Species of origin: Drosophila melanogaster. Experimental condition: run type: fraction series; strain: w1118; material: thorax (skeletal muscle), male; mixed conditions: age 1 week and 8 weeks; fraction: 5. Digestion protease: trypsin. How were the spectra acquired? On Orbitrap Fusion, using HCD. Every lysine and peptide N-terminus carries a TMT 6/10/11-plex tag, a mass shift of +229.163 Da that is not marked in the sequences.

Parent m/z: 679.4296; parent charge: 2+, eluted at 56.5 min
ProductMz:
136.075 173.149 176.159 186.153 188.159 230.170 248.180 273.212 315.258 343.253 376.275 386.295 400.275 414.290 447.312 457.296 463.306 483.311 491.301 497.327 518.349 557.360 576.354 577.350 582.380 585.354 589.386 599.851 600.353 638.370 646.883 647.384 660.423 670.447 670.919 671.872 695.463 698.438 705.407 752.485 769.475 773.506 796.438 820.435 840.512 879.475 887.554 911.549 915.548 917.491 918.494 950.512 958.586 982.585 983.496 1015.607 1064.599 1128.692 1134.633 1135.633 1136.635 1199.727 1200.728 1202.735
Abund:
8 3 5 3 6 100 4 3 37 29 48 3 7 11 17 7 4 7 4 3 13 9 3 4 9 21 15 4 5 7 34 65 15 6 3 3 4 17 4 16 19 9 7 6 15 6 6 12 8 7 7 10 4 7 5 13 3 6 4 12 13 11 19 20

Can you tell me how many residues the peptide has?
Residue count: 10.

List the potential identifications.
LGGQLAAAAK
Match probability: 99%

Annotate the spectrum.
230.170 [cleaved tag]; 315.258 [a1]; 343.253 [b1]; 376.275 [y1]; 400.275 [b2]; 447.312 [y2]; 457.296 [b3]; 518.349 [y3]; 557.360 [a4]; 585.354 [b4]; 589.386 [y4]; 660.423 [y5]; 670.447 [a5]; 670.919 [parent-NH3 2+]; 698.438 [b5]; 769.475 [b6]; 773.506 [y6]; 840.512 [b7]; 911.549 [b8]; 958.586 [y8]; 982.585 [b9]; 1015.607 [y9]

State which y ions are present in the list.
y1, y2, y3, y4, y5, y6, y8 and y9.

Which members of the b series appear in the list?
b1, b2, b3, b4, b5, b6, b7, b8 and b9.